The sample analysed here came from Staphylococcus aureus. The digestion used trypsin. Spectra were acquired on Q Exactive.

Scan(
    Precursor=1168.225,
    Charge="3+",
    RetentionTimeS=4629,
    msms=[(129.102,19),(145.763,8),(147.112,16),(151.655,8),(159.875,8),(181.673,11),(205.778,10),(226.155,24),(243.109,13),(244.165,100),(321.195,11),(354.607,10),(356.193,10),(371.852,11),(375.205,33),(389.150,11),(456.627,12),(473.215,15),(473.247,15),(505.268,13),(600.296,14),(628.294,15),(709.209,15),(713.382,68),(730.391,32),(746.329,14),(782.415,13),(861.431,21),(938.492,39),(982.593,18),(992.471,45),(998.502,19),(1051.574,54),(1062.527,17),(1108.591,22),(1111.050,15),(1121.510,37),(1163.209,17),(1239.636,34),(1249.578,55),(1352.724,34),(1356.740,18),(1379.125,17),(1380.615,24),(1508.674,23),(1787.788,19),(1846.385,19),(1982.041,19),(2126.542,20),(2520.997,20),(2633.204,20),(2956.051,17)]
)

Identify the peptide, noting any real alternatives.
IKVEQDPGALGMLGTNQNQQMQEMMNQLMPK (confidence 0.99)

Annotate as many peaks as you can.
  129.102 y1-H2O
  147.112 y1
  226.155 y2-H2O
  243.109 internal-NQ
  244.165 y2
  356.193 internal-NQL
  375.205 y3
  389.150 internal-MQE
  713.382 b6
  730.391 y6
  746.329 y12-NH3++
  861.431 y7
  938.492 b9
  992.471 y8
  1051.574 b10
  1108.591 b11
  1121.510 y9
  1239.636 b12
  1249.578 y10
  1352.724 b13
  1380.615 y11
  1508.674 y12

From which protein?
ATP-dependent protease ATPase subunit HslU (hslU, P63796), residues 203 to 233.

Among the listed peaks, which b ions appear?
b6, b9, b10, b11, b12 and b13.